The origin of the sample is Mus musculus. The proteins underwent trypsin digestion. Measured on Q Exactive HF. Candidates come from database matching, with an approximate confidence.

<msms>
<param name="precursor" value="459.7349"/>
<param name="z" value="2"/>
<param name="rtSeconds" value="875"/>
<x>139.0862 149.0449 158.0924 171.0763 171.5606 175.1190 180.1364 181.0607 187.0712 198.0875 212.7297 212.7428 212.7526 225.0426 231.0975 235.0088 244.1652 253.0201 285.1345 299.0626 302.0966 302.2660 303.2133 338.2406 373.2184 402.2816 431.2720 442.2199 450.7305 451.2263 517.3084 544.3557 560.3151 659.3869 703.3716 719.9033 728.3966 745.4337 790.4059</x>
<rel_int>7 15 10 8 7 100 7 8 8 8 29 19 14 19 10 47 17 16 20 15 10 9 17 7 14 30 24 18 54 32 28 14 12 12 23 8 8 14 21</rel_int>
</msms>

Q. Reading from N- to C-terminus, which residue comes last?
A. Residue: arginine (R).

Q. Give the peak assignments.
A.
y1	175.1190
y2	303.2133
y3	402.2816
y4	517.3084
y6	703.3716
y7	790.4059
y1-NH3	158.0924
b2-H2O	198.0875
precursor-H2O 2+	450.7305
precursor-NH3 2+	451.2263
GE internal	187.0712
GED internal	302.0966

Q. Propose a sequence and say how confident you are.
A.
1. QSGEDVKR, probability 99%

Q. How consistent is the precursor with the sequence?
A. Error in ppm: -1.5 (calculated m/z 459.7356).

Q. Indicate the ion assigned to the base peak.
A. The m/z 175.1190 peak is y1, meaning the last residue (R), charge 1+.

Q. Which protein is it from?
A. Histone-lysine N-methyltransferase, H3 lysine-36 specific (Nsd1, O88491), residues 1496 to 1503.